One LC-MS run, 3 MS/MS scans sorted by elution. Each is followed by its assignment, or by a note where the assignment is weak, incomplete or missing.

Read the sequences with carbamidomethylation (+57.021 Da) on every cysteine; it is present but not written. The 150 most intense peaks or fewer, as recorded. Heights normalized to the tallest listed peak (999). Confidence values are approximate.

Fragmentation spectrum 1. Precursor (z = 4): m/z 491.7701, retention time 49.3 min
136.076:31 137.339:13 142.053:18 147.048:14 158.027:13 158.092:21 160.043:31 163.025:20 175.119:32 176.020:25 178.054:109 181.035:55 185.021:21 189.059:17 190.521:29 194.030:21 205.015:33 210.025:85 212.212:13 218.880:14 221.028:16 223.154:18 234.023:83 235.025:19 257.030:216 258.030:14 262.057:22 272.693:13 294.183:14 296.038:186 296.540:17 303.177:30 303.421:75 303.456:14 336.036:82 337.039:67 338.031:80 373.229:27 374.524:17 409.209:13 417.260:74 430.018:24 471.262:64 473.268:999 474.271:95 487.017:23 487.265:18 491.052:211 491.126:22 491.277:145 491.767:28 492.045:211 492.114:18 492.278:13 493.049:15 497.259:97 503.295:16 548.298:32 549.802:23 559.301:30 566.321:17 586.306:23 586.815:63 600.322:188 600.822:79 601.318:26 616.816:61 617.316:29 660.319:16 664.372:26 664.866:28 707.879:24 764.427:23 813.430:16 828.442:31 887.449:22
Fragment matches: 158.092: y1-NH3 | 175.119: y1 | 303.177: y2 | 417.260: b3 | 487.017: precursor-NH3 4+ | 487.265: b12 3+ | 503.295: y4 | 548.298: b4 | 549.802: y9 2+ | 559.301: b9-NH3 2+ | 600.322: y10 2+ | 600.822: y10 2+ isotope | 601.318: y10 2+ 2nd isotope | 664.372: y11 2+ | 664.866: b11 2+ | 707.879: y12 2+ | 828.442: y7
Putative peptide: RLFMSKTNRPPMSLQR at M+2
Chance of being right: 0.99

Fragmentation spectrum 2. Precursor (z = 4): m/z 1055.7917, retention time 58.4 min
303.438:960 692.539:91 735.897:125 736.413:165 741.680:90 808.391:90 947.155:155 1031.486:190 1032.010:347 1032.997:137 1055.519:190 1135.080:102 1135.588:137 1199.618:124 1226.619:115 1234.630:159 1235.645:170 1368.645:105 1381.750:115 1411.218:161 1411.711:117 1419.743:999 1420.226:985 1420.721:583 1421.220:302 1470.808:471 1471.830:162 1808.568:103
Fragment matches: 735.897: y13 2+ | 1135.080: y20 2+ | 1135.588: y20 2+ isotope | 1234.630: y22 2+ | 1411.218: y26-NH3 2+ | 1411.711: y26-NH3 2+ isotope | 1419.743: y26 2+ | 1470.808: y13
Putative peptide: TLNNQDLQLNNLPTTAAQNEQENALPANENSVNKITKR at M+1
Chance of being right: 0.50

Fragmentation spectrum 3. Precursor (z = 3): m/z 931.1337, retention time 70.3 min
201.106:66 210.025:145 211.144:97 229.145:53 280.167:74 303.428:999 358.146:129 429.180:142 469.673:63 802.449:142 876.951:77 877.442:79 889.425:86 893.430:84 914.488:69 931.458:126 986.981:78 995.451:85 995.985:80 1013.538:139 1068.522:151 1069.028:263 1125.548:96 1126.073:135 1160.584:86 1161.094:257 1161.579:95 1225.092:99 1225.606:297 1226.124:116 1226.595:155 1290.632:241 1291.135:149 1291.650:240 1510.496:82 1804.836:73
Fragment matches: 211.144: b2 | 358.146: int. PME | 429.180: int. PMEA | 802.449: y7 | 889.425: b16 2+ | 1013.538: y9 | 1068.522: y19 2+ | 1069.028: y19 2+ isotope | 1160.584: y21 2+ | 1161.094: y21 2+ isotope | 1290.632: y23 2+ | 1291.135: y23 2+ isotope
Putative peptide: LPMEALFQMRPGGDYAPNPLMNSIK at M+1
Chance of being right: 0.90

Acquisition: The biological material was derived from Drosophila virilis. Experimental condition: treatment: FLAG pull-down of MSL2vir-FLAG; extract: anti-FLAG affinity purification, on-bead tryptic digest. The proteins were cleaved with trypsin. Peptides were fragmented with HCD and the spectra were recorded on Q Exactive HF.